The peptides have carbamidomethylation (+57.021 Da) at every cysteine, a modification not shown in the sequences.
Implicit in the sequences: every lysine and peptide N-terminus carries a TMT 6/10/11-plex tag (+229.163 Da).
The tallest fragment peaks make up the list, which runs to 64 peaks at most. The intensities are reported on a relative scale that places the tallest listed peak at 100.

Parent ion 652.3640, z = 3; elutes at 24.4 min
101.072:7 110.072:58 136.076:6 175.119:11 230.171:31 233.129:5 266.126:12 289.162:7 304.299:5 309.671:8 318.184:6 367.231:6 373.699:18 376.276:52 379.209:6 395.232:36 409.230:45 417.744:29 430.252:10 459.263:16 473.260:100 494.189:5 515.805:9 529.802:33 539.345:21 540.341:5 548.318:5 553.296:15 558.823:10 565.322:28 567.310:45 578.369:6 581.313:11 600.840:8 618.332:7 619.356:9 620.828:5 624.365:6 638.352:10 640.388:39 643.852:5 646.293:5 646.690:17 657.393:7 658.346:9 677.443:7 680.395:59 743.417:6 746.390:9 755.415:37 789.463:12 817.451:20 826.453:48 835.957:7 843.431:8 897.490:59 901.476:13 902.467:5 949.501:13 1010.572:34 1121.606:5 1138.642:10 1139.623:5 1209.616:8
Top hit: AQ[+0.9840]HLHQLAADTYK
Probability correct: 0.98
Not ruled out: none
Modifications: deamidation on Q2
Mass error: +1.2 ppm
Explained intensity: 70%
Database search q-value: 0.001
Protein's organism: Rattus norvegicus
Order taken from the database: A1-Q2
Fragment annotation:
- y1, 376.276
- y2, 539.345
- y3, 640.388
- y4, 755.415
- y5, 826.453
- y6, 897.490
- y7, 1010.572
- y8, 1138.642
- y9^2, 638.352
- b2, 430.252
- b3, 567.310
- b4, 680.395
- b5, 817.451
- b5^2, 409.230
- b6^2, 473.260
- b7^2, 529.802
- b8^2, 565.322
- b9^2, 600.840
- y8-17, 1121.606
- a5, 789.463
- parent-17^3, 646.690
- internal HQ, 266.126
- internal LHQ, 379.209
- imm(Q), 101.072
- imm(H), 110.072
- imm(Y), 136.076
- tag ion, 230.171

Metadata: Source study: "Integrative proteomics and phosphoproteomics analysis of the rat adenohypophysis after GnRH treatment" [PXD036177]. Derived from Rattus norvegicus. Sample details: material: adenohypophysis; multiplexed conditions: negative control and GnRH (gonadorelin) treated. The digest was prepared with trypsin. Mass spectrometer: Q Exactive HF. Fragmentation method: HCD.